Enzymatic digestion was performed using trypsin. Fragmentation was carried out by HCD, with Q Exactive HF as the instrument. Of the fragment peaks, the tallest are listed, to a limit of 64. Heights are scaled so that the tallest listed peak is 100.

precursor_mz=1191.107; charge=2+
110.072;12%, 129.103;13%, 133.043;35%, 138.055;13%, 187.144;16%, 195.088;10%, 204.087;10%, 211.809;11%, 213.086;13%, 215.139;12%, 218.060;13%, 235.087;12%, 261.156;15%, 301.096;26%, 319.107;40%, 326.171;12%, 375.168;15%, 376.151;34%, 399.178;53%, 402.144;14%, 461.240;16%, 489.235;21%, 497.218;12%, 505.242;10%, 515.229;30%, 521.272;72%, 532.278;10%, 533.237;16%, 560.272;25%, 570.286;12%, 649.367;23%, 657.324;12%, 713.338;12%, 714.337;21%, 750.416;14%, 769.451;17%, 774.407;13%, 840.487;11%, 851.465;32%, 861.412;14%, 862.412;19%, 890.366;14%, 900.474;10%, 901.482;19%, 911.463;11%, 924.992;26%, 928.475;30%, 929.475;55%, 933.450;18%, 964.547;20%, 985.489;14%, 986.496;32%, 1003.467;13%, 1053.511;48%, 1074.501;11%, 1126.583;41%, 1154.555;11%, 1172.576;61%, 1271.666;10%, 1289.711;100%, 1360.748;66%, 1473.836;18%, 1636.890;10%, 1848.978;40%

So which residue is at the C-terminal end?
The residue is lysine (K).

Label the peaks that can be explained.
{"261.156": "y2 +NK", "521.272": "y4 +PY", "649.367": "y5 +K", "750.416": "y6 +T", "851.465": "y7 +T", "964.547": "y8 +I", "1289.711": "y11 +PEV", "1360.748": "y12 +A", "1473.836": "y13 +I", "1636.890": "y14 +Y", "1848.978": "y16 +PD", "924.992": "y16(2+)", "215.139": "b2 +TL", "375.168": "b3 +C[+57.0215]", "533.237": "b5 +GT", "129.103": "y1-18", "515.229": "b5-18", "890.366": "b8-18", "1074.501": "b10-18", "187.144": "a2", "505.242": "a5", "301.096": "C[+57.0215]GT-18 internal", "319.107": "C[+57.0215]GT internal", "326.171": "PEV internal", "376.151": "PDY internal", "489.235": "PDYI internal", "560.272": "PDYIA internal", "657.324": "PDYIAP internal", "133.043": "C(cam) immonium"}

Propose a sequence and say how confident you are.
1. TLC[+57.0215]GTPDYIAPEVITTKPYNK (confidence 0.99)

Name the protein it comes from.
cAMP-dependent protein kinase type 2 (TPK2, P06245), residues 224 to 244.

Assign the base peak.
m/z 1289.711 is assigned as y11, that is, the last 11 residues (PEVITTKPYNK), charge 1+.

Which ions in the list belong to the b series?
b2, b3 and b5.